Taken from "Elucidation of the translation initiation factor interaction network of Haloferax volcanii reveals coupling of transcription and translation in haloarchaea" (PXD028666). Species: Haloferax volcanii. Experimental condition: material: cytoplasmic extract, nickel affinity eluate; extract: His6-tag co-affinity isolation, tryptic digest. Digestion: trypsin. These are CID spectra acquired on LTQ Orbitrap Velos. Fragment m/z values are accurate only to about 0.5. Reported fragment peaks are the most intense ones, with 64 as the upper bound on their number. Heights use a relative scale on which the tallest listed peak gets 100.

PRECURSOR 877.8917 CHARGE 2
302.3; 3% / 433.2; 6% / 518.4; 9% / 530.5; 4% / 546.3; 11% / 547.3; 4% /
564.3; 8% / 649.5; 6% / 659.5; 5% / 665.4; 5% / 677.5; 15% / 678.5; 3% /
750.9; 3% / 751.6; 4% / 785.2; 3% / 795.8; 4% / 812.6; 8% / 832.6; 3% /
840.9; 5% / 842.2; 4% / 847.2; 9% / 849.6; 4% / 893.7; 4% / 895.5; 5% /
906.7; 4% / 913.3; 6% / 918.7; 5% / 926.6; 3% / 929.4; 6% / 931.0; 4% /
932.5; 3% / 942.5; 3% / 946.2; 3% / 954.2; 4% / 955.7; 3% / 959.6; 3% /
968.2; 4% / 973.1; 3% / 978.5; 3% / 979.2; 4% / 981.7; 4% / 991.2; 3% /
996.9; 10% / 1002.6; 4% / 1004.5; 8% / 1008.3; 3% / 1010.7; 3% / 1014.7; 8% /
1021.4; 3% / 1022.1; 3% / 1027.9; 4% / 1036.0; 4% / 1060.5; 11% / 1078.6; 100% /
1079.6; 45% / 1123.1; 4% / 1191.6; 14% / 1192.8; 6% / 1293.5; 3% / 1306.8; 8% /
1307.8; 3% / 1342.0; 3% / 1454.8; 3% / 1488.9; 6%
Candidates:
1. MGLFDIPDDSHLFTM[Oxidation], 99%
Mods: oxidation on M15 | Elemental formula: C78H115N17O25S2 | Matched intensity: 59% | From protein: DUF357 domain-containing protein (FQA18_16700, A0A558G503) | Observed mass: 1753.769 Da
Interpreted peaks:
1078.6 y9
1079.6 y9 isotope
677.5 b6
1191.6 y10
546.3 b5-H2O
1060.5 y9-H2O
812.6 y14^2
1306.8 y11
564.3 b5
1004.5 b9
1192.8 y10 isotope
649.5 a6
1488.9 b13
659.5 b6-H2O
981.7 y8
751.6 y6
1307.8 y11 isotope
302.3 b3
678.5 b6 isotope